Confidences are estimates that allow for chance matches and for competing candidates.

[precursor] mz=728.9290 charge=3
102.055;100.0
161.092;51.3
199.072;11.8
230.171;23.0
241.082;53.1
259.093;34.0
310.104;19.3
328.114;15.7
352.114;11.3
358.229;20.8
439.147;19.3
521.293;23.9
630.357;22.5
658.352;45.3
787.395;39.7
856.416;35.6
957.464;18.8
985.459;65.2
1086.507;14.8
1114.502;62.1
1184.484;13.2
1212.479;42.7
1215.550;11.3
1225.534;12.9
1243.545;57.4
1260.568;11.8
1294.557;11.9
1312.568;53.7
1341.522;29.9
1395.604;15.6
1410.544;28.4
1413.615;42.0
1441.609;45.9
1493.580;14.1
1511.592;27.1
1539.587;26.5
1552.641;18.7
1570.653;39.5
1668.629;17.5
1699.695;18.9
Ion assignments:
m/z 161.092: y2
m/z 358.229: b1
m/z 521.293: b2
m/z 658.352: b3
m/z 787.395: b4
m/z 1212.479: b7
m/z 1341.522: b8
m/z 856.416: b5-H3PO4
m/z 985.459: b6-H3PO4
m/z 1114.502: b7-H3PO4
m/z 1243.545: b8-H3PO4
m/z 1410.544: b9-H3PO4
m/z 1539.587: b10-H3PO4
m/z 1668.629: b11-H3PO4
m/z 630.357: a3
m/z 1184.484: a7
m/z 241.082: internal EE-H2O
m/z 259.093: internal EE
m/z 102.055: immonium E
m/z 230.171: intact tag
Peptide matches:
1) [TMT6plex]-QYHES[Phospho]EEES[Phospho]EEEEAA (very high, 99%)
PTMs: a TMT 6/10/11-plex tag on the N-terminus, phosphorylation on S5 and phosphorylation on S9; Explained intensity: 65%; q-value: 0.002; Protein match: Probable RNA-binding protein EIF1AD (EIF1AD, Q8N9N8); Residues: 151-165; Organism: Homo sapiens; Measured neutral mass: 2183.765 Da; Stretches of unproven order: S5-E7, S9-E13

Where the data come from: Sample source (organism): Homo sapiens. The digestion used trypsin. What were the spectra measured on? Q Exactive HF-X. The software merged each recognised isotope cluster into one peak at charge 1.